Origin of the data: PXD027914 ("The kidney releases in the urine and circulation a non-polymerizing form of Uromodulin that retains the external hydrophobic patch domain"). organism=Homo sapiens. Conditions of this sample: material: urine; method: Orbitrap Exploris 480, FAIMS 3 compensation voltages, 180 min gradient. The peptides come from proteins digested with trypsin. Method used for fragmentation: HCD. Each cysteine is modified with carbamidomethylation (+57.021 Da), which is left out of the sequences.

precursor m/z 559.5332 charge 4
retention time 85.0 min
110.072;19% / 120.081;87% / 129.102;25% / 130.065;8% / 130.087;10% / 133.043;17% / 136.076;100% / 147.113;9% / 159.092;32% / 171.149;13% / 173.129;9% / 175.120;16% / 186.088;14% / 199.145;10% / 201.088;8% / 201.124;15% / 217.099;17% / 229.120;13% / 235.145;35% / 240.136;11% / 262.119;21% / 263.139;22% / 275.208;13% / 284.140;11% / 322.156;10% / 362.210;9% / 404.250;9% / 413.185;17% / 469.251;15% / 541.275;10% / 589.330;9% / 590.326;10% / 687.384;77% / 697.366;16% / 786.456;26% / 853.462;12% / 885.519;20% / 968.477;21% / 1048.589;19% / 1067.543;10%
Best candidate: LGQSLDCNAEVYVVPWEKK - very strong
Modified residues: only the fixed ones
Precursor error: -0.2 ppm
Intensity explained: 67%
Backbone bonds with an ion: 9 of 18
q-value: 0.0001
Source protein: Kininogen-1 (KNG1, P01042)
Position in protein: 345-363
Order taken from the database: L1-D6, C7-V11
Peak identities:
- y1-H2O, 129.102
- y1-NH3, 130.087
- immonium C(cam), 133.043
- immonium Y, 136.076
- y1, 147.113
- immonium W, 159.092
- int. VV-CO, 171.149
- int. SL-CO, 173.129
- int. GQ, 186.088
- int. VV, 199.145
- int. AE, 201.088
- int. SL, 201.124
- int. LD, 229.120
- int. VY-CO, 235.145
- int. VY, 263.139
- y2, 275.208
- int. PW, 284.140
- int. VYV, 362.210
- y3, 404.250
- int. PWE, 413.185
- y13(3+), 541.275
- y4, 590.326
- y5, 687.384
- y6, 786.456
- y7, 885.519
- y8, 1048.589
Probably mixed in: FNWYVDGVEVHNAK (3+, m/z 559.94): b2 262.119, y4 469.251, y6 697.366, y9 968.477, y10 1067.543